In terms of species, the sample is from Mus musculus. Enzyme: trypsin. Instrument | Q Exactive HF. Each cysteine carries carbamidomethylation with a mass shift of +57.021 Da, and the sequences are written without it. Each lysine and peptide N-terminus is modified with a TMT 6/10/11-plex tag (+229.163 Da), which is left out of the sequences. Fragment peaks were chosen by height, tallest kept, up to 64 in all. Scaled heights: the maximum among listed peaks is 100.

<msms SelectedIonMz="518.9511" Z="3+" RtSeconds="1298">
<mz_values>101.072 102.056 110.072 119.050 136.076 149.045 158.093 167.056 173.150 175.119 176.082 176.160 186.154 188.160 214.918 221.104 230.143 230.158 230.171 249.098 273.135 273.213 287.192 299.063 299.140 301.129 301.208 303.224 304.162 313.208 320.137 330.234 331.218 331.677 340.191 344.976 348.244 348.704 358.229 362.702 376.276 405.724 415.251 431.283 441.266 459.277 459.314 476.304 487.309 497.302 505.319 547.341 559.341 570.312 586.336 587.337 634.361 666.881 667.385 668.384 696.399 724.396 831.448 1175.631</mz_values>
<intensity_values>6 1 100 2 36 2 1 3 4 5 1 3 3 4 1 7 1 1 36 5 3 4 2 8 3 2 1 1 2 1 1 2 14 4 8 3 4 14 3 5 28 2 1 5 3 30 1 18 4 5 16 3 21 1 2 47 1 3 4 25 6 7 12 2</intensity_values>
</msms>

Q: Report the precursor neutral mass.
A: Take the m/z, subtract 1.00728, multiply what remains by 3, and you get 1553.831 Da.

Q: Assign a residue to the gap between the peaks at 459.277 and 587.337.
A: Spacing 128.060 -> glutamine (Q), residue mass 128.059.

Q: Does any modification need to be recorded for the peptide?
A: No modifications to list.

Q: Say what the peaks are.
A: 101.07 imm Q, 102.06 imm E, 110.07 imm H, 136.08 imm Y, 230.17 intact tag, 273.14 HY-CO internal, 301.13 HY internal, 303.22 a1, 331.22 b1, 362.70 b4^2, 376.28 y1, 431.28 a2, 441.27 b2-H2O, 459.28 b2, 487.31 y2-H2O, 505.32 y2, 559.34 a3, 570.31 b3-NH3, 587.34 b3, 668.38 y3, 696.40 a4, 724.40 b4, 831.45 y4

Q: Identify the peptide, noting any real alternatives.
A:
- TQQHYYEK 0.99

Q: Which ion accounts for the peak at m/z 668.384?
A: The peak at m/z 668.384 comes from y3, that is, the last 3 residues (YEK), charge 1+.

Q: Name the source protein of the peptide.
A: Glycogen phosphorylase, muscle form (Pygm, Q9WUB3), residues 71 to 78 (other genes whose proteins hold it: 1).

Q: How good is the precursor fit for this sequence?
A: Compared with the calculated m/z (518.9487), the error amounts to +4.5 ppm.

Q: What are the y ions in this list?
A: y1, y2, y3 and y4.